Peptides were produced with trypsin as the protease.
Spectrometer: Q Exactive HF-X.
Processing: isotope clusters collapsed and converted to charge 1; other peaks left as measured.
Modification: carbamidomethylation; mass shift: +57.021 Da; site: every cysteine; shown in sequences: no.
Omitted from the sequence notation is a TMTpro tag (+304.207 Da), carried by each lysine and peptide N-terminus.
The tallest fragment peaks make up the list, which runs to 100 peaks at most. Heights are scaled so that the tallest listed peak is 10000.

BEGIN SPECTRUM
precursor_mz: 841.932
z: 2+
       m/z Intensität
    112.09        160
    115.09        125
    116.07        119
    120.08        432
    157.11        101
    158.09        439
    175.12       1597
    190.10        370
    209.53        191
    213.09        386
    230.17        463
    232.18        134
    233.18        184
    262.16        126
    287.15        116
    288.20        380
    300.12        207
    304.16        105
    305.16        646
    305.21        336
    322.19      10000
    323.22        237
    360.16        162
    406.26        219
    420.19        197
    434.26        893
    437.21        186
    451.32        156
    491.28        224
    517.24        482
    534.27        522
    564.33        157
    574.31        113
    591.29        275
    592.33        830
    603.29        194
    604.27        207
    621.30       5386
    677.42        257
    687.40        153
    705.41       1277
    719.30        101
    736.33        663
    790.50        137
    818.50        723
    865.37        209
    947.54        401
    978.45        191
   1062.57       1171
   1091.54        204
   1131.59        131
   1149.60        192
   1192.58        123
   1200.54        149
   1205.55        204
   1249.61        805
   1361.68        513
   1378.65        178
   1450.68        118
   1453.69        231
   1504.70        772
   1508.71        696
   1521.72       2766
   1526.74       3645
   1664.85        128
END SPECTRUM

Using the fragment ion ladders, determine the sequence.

Taking the precursor at m/z 841.932 with its charge of 2+, we get a neutral mass of 1681.849 Da.

y series from the C-terminal end, starting value H2O + H+ (19.018):
y1 175.12: +156.10 = R
y2 322.19: +147.07 = F
y3 437.21: +115.02 = D
y4 534.27: +97.06 = P
y5 621.30: +87.03 = S
y6 736.33: +115.03 = D
y7 865.37: +129.04 = E
y8 978.45: +113.08 = L/I
y9 1091.54: +113.09 = L/I
y10 1192.58: +101.04 = T
y11 1249.61: +57.03 = G
From the last y ion up to MH+: 433.25 = E with the terminal +304.21

b series | from N-terminus | start H+ (1.007):
b1 434.26: +433.25 = E with the terminal +304.21
b2 491.28: +57.02 = G
b3 592.33: +101.05 = T
b4 705.41: +113.08 = L/I
b5 818.50: +113.09 = L/I
b6 947.54: +129.04 = E
b7 1062.57: +115.03 = D
b8 1149.60: +87.03 = S
b10 1361.68: +212.08 = a gap consistent with D + P
Subtracting water and the last b ion from MH+: 303.17 = a gap consistent with F + R

The peptide assignment is EGTLIEDSPDFR, for which the calculated mass is 1681.848 Da. Caveat: nothing in these steps tells L from I.

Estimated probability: 99%
Peak labels: y1 = 175.12 | y2 = 322.19 | y3 = 437.21 | y4 = 534.27 | y5 = 621.30 | y6 = 736.33 | y7 = 865.37 | y8 = 978.45 | y9 = 1091.54 | y10 = 1192.58 | y11 = 1249.61 | b1 = 434.26 | b2 = 491.28 | b3 = 592.33 | b4 = 705.41 | b5 = 818.50 | b6 = 947.54 | b7 = 1062.57 | b8 = 1149.60 | b10 = 1361.68 | y1-H2O = 157.11 | y1-NH3 = 158.09 | y2-NH3 = 305.16 | y3-NH3 = 420.19 | y4-NH3 = 517.24 | y5-H2O = 603.29 | y5-NH3 = 604.27 | y6-NH3 = 719.30 | y6-NH3++ = 360.16 | b3-H2O = 574.31 | b4-H2O = 687.40 | b8-H2O = 1131.59 | a1 = 406.26 | a3 = 564.33 | a4 = 677.42 | a5 = 790.50 | internal-PD = 213.09 | internal-DSP = 300.12 | imm. R-NH3 = 112.09 | imm. F = 120.08 | intact tag = 305.21